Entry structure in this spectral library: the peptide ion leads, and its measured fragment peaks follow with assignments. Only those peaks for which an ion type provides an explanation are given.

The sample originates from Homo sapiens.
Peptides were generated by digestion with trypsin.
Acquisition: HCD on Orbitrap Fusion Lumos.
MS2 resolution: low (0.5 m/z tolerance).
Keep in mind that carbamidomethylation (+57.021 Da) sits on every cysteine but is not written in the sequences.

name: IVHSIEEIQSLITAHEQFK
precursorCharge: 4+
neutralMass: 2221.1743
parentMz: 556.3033
masses: [185.2,213.2,294.2,350.2,380.4,419.3,422.2,437.3,487.5,522.4,532.4,544.0,550.3,551.3,552.3,587.6,651.6,679.4,680.4,688.4,689.4,759.4,760.4,790.4,808.5,809.5,860.5,861.4,921.6,922.6,973.5,974.6,1086.7,1173.7]
heights: [204,88,120,153,80,131,120,231,373,97,189,161,135,177,83,566,306,316,128,232,107,242,123,130,1000,495,605,342,147,78,284,170,79,76]
assignment: ["a2","b2","y2","b3","y6^2","b4-H2O","y3","b4","y8^2","a5","b5-H2O","y9^2","b5","y4","y4 M+1","y10^2","y11^2","b6","b6 M+1","y5","y5 M+1","y6","y6 M+1","b7-H2O","b7","b7 M+1","y7","y7 M+1","b8","b8 M+1","y8","y8 M+1","y9","y10"]
Conf.: very strong, 99%

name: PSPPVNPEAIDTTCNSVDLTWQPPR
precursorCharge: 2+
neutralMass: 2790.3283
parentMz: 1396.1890
masses: [167.1,175.1,185.2,264.2,369.2,370.1,450.2,478.3,479.1,497.3,575.2,576.3,592.3,683.3,684.3,784.3,818.4,819.4,889.5,897.5,898.5,1002.6,1012.6,1013.6,1111.7,1198.6,1199.7,1218.6,1255.8,1295.5,1304.5,1312.7,1313.8,1472.7,1473.7,1573.8,1574.8,1674.8,1675.9,1789.9,1790.9,1974.0,1975.0]
heights: [30,15,20,30,156,42,26,41,16,35,70,14,45,32,16,48,41,13,20,110,61,26,41,27,13,28,18,14,22,85,1000,18,15,32,33,35,21,66,81,60,74,30,29]
assignment: ["b2-H2O","y1","b2","b3-H2O","y3","y3 M+1","a5","b5","b5 M+1","y4","b6-NH3","b6-NH3 M+1","b6","y5","y5 M+1","y6","b8","b8 M+1","b9","y7","y7 M+1","b10","y8","y8 M+1","y9","y10","y10 M+1","b12","y22^2","y11-NH3 or y23-H2O^2","y23^2","y11","y11 M+1","y12","y12 M+1","y13","y13 M+1","y14","y14 M+1","y15","y15 M+1","y17","y17 M+1"]
Conf.: strong, 90%

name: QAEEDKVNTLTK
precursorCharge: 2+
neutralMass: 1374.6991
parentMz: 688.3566
masses: [129.2,147.2,172.1,182.1,183.2,200.2,230.2,248.2,311.2,312.2,329.1,361.3,462.3,463.3,555.3,559.4,576.3,624.4,675.5,676.4,679.7,683.4,783.4,803.5,897.4,918.6,919.6,998.5,1047.7,1048.7,1110.6,1176.7,1177.6,1247.7]
heights: [520,188,116,75,81,136,135,259,63,91,92,58,201,67,89,54,133,103,136,62,1000,175,79,131,56,157,79,72,143,64,60,183,96,53]
assignment: ["y1-H2O","y1","a2","b2-H2O","b2-NH3","b2","y2-H2O","y2","b3-H2O","b3-NH3","b3","y3","y4","y4 M+1","b5-H2O","y5-NH3","y5","y11^2","y6","y6 M+1","precursor-H2O^2","b6-H2O","b7-NH3","y7","b8-NH3","y8","y8 M+1","b9-NH3","y9","y9 M+1","b10-H2O","y10","y10 M+1","y11"]
Conf.: very strong, 99%